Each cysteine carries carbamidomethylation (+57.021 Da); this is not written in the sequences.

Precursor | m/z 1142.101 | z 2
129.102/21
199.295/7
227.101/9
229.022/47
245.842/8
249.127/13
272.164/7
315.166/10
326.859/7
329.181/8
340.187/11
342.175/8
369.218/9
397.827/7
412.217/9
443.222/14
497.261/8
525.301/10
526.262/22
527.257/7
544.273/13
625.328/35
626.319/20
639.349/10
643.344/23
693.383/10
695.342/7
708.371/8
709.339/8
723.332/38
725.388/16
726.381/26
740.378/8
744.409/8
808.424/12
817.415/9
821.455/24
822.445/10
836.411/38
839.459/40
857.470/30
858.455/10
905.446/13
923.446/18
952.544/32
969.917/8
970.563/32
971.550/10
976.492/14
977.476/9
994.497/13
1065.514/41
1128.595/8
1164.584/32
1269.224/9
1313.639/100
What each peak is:
* 227.10 = int(PE)
* 249.13 = y2
* 315.17 = b4
* 329.18 = int(VQT)
* 340.19 = int(PEI)
* 342.18 = int(GGVQ)
* 443.22 = b5
* 526.26 = b6-H2O
* 544.27 = b6
* 625.33 = b7-H2O
* 626.32 = b7-NH3
* 643.34 = b7
* 726.38 = b8-H2O
* 817.42 = y8
* 839.46 = b9-H2O
* 857.47 = b9
* 952.54 = b10-H2O
* 970.56 = b10
* 1313.64 = y14
First choice: TGGVQTVTLIPGDGIGPEISAAVM 90%
Modifications: none | Elemental formula: C99H167N25O34S | Calculated mass: 2282.1828 Da | Bond coverage: 8 of 23 | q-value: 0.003 | From protein: Isocitrate dehydrogenase [NAD] subunit alpha, mitochondrial (IDH3A, P50213) | Location: 28-51 | Species: Homo sapiens | Neutral mass: 2282.187 Da | Specificity: one end was not made by the enzyme

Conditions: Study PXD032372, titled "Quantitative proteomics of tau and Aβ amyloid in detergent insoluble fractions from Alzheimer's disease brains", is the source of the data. The sample was sourced from Homo sapiens. Experimental condition: material: frontal cortex; clinical group: Alzheimer's disease. Protease: Lys-N. Instrument and fragmentation method: Orbitrap Eclipse, HCD.